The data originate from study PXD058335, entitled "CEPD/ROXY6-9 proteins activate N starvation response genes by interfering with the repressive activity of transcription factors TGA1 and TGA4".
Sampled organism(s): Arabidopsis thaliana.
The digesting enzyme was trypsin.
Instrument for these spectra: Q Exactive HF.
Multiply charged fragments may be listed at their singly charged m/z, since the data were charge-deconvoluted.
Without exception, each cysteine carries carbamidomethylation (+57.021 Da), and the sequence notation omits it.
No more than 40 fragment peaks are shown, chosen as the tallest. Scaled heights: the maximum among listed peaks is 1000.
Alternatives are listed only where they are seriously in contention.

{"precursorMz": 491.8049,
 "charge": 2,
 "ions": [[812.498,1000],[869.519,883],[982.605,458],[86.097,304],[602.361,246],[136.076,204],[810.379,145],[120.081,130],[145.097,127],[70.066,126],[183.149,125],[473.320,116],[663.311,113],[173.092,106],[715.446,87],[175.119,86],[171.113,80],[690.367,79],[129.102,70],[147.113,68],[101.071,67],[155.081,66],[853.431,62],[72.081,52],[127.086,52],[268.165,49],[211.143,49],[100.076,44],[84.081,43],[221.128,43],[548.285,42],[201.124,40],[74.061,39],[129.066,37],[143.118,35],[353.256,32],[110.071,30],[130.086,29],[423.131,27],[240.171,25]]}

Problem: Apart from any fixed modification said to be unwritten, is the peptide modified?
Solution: No modification to report.

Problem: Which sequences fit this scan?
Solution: IGPIEGLKR
Confidence: 0.99

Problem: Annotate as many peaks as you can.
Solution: y7 at 812.498, y8 at 869.519, precursor at 982.605, imm L/I at 86.097, y5 at 602.361, imm P at 70.066, internal-PI-28 at 183.149, y4 at 473.320, y6 at 715.446, y1 at 175.119, b2 at 171.113, internal-GP at 155.081, internal-GP-28 at 127.086, b3 at 268.165, internal-PI at 211.143, imm K-17 at 84.081, a2 at 143.118, a3 at 240.171